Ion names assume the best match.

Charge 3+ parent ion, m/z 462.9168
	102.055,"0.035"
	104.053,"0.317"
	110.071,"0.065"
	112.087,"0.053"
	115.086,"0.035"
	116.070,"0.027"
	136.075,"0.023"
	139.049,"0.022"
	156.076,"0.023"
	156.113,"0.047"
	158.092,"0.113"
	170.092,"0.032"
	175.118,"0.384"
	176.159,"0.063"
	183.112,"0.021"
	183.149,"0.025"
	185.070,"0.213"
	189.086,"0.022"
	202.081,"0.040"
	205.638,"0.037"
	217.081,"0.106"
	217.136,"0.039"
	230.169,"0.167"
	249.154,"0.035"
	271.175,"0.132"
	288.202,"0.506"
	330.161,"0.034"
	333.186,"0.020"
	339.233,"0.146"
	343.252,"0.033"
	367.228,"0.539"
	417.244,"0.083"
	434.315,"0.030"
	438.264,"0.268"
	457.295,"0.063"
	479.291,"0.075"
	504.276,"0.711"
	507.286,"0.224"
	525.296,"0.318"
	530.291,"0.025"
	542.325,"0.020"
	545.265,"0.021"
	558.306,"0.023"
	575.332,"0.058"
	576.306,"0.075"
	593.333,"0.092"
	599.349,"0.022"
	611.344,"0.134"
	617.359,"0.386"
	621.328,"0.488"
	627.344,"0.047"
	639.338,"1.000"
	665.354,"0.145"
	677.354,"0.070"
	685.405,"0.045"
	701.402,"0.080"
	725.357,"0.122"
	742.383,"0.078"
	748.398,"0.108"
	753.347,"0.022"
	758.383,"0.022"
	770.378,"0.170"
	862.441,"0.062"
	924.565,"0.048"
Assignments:
mz,ion
175.12,y1 +R
288.20,y2 +L
417.24,y3 +E
504.28,y4 +S
617.36,y5 +L
748.40,y6 +M
862.44,y7 +N
367.23,b1 +[TMT6plex]-H
438.26,b2 +A
525.30,b3 +S
639.34,b4 +N
770.38,b5 +M
158.09,y1-NH3
271.18,y2-NH3
599.35,y5-H2O
507.29,b3-H2O
621.33,b4-H2O
753.35,b5-NH3
339.23,a1
611.34,a4
742.38,a5
189.09,internal SE-CO
202.08,internal SN
217.08,internal SE
102.06,imm E
104.05,imm M
110.07,imm H
112.09,imm R-NH3
230.17,intact tag
Best hit: [TMT6plex]-HASNMLSELR
ID confidence: almost certain
PTMs: a TMT 6/10/11-plex tag on the N-terminus | Precursor mass error: -0.2 ppm | Cleavages seen: 9 of 9 | Protein: Vacuolar protein sorting-associated protein 35 (NEMVEDRAFT_v1g161846, A7RRD4) | Measured neutral mass: 1385.729 Da | Order not fixed by the main ion series: none

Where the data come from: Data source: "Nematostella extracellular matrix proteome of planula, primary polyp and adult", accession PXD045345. Organism of origin: Nematostella vectensis. Recorded for this sample: material: decellularized mesoglea (extracellular matrix). Digestion was done with trypsin. Recorded on Q Exactive.